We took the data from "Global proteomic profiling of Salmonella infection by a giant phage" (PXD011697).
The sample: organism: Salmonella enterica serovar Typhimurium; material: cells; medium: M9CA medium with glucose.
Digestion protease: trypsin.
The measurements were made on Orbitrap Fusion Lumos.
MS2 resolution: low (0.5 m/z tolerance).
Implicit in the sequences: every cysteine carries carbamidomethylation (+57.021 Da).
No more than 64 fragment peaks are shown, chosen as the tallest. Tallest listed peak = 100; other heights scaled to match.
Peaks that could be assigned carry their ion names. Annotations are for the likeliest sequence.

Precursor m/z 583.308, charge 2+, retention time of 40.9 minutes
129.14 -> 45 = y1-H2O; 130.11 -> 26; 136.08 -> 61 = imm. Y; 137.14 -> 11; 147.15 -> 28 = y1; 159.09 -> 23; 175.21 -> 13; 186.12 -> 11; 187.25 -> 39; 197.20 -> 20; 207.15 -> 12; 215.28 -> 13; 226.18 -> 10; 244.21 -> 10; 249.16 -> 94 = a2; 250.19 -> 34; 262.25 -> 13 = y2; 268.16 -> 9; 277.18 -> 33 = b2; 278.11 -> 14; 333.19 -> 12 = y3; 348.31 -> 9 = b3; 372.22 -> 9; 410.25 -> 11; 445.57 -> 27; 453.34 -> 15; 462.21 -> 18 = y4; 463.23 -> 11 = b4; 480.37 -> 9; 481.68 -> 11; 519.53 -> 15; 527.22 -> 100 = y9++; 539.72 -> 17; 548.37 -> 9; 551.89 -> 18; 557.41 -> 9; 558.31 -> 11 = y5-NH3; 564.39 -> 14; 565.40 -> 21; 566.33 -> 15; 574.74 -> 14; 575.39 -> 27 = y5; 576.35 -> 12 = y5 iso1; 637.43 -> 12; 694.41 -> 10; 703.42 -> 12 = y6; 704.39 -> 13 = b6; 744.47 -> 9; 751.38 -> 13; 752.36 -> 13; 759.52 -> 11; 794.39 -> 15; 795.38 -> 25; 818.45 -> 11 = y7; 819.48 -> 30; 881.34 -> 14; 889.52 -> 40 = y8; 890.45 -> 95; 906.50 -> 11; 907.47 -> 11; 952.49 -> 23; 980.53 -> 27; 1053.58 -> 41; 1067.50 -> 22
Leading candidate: IYADKLEADK
Posterior probability: 0.99
Modified residues: none
Elemental formula: C52H84N12O18
Theoretical neutral mass: 1164.6027 Da
Explained intensity: 40%
Bonds covered: 9 of 9
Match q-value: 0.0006